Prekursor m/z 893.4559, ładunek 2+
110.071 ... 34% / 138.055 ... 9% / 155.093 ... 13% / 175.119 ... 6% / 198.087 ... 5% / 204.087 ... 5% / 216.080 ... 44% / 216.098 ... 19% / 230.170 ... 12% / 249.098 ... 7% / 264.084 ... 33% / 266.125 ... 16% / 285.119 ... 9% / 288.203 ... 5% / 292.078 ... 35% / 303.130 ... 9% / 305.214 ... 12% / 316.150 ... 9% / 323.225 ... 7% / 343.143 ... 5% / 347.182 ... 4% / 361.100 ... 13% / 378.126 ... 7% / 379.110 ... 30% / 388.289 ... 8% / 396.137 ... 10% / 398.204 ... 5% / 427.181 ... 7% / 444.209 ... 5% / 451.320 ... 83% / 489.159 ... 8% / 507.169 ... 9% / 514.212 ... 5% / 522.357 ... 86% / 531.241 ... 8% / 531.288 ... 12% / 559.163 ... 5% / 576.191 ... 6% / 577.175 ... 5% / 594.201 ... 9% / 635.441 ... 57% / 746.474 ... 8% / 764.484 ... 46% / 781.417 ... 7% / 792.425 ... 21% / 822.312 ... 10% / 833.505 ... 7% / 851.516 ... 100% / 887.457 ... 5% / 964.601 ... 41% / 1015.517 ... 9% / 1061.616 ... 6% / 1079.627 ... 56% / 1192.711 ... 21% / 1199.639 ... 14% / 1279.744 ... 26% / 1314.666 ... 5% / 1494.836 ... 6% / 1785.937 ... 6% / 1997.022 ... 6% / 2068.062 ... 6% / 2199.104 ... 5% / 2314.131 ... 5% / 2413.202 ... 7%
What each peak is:
451.320  y1 +K(+304.21)
522.357  y2 +A
635.441  y3 +L
764.484  y4 +E
851.516  y5 +S
964.601  y6 +L
1079.627  y7 +D
1192.711  y8 +L
1279.744  y9 +S
1494.836  y11 +SQ
292.078  b2 +C(+57.02)M
379.110  b3 +S
507.169  b4 +Q
594.201  b5 +S
822.312  b7 +LD
746.474  y4-H2O
833.505  y5-H2O
1061.616  y7-H2O
361.100  b3-H2O
489.159  b4-H2O
576.191  b5-H2O
577.175  b5-NH3
264.084  a2
198.087  internal-SQ-H2O
216.098  internal-SQ
285.119  internal-SQS-H2O
303.130  internal-SQS
316.150  internal-SLD
444.209  internal-QSLD
305.214  whole tag
Possible sequences:
* C(+57.02)MSQSLDLSELAK(+304.21) | 99%
Mods: carbamidomethylation on C1 and a TMTpro tag on K13
Formula: C68[13C]7H129N17[15N]2O26S2
Mass error: -0.0 ppm
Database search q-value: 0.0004
Protein: ARF GTPase-activating protein GIT1 (Git1, Q9Z272)
Position in protein: 259-271
Organism: Rattus norvegicus
Residues whose order the peaks leave open: C1-M2

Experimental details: The sample was sourced from Rattus norvegicus. Cleavage enzyme: trypsin. Instrument: Q Exactive HF.